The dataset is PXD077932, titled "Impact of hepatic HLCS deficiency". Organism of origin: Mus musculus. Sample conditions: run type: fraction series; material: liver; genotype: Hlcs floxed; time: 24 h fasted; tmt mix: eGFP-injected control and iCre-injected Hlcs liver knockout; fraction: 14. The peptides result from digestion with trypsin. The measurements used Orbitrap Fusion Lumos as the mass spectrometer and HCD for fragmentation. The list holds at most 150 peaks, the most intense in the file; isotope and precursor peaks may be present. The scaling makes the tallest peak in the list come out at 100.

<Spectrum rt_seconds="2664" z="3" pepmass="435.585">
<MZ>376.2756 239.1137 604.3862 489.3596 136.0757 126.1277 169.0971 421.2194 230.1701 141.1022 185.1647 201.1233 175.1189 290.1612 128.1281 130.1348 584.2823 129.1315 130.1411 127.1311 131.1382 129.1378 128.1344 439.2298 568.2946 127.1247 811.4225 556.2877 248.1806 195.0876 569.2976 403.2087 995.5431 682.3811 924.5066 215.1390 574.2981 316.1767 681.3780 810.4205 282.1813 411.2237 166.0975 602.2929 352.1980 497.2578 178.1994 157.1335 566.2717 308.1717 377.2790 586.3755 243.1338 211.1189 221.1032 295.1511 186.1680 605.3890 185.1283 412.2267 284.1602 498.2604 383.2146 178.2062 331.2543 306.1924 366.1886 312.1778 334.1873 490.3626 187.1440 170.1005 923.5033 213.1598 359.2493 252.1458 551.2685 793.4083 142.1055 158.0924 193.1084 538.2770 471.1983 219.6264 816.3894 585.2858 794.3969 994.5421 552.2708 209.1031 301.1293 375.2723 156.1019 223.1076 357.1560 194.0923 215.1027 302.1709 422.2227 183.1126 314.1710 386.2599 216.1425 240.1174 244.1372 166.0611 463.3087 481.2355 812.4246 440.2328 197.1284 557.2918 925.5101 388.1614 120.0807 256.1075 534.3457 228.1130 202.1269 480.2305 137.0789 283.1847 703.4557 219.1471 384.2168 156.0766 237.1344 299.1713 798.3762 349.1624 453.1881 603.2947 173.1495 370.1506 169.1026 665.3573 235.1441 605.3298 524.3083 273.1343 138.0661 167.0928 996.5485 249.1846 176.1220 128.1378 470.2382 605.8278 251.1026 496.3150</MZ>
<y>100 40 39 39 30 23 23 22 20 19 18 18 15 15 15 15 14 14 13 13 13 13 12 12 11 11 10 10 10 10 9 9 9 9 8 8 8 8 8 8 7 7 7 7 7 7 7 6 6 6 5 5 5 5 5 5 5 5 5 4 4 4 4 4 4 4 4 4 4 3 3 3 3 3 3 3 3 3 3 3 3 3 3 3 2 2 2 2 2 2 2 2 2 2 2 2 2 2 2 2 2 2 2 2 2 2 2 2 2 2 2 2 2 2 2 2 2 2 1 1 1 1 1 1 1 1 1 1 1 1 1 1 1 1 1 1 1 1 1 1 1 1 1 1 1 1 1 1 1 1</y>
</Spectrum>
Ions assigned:
ion	m/z
y1+	376.2756
y2+	489.3596
y3+	604.3862
y4+	703.4557
b2+	239.1137
b3+	352.1980
b4+	439.2298
b5+	602.2929
b7+	816.3894
y1-NH3+	359.2493
y3-H2O+	586.3755
b2-H2O+	221.1032
b3-H2O+	334.1873
b4-H2O+	421.2194
b5-H2O+	584.2823
b7-H2O+	798.3762
a2+	211.1189
a5+	574.2981
int(LS-H2O)	183.1126
int(TL-CO)	187.1440
int(TL-H2O)	197.1284
int(LS)	201.1233
int(VD)	215.1027
int(TL)	215.1390
int(SY-CO)	223.1076
int(SY)	251.1026
int(TLS-H2O)	284.1602
int(TLS)	302.1709
Imm-Y	136.0757
whole tag	230.1701
reporter ion	126.1277
reporter ion	127.1247
reporter ion	127.1311
reporter ion	128.1281
reporter ion	128.1344
reporter ion	128.1378
reporter ion	129.1315
reporter ion	129.1378
reporter ion	130.1348
reporter ion	130.1411
reporter ion	131.1382
Imm-Y isotope	137.0789
int(LS) isotope	202.1269
int(TL) isotope	216.1425
b2+ isotope	240.1174
y1+ isotope	377.2790
b4-H2O+ isotope	422.2227
b4+ isotope	440.2328
y2+ isotope	490.3626
b5-H2O+ isotope	585.2858
b5+ isotope	603.2947
y3+ isotope	605.3890
First choice: HTLSYVDIK[TMT6plex] (firm)
Elemental formula: C57[13C]4H98N13[15N]O17
Monoisotopic mass: 1303.7339 Da
Bond coverage: 7 of 8
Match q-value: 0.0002
Protein: Succinate dehydrogenase [ubiquinone] flavoprotein subunit, mitochondrial (Sdha, Q8K2B3)
Precursor neutral mass: 1303.733 Da
Residues whose order the peaks leave open: H1-T2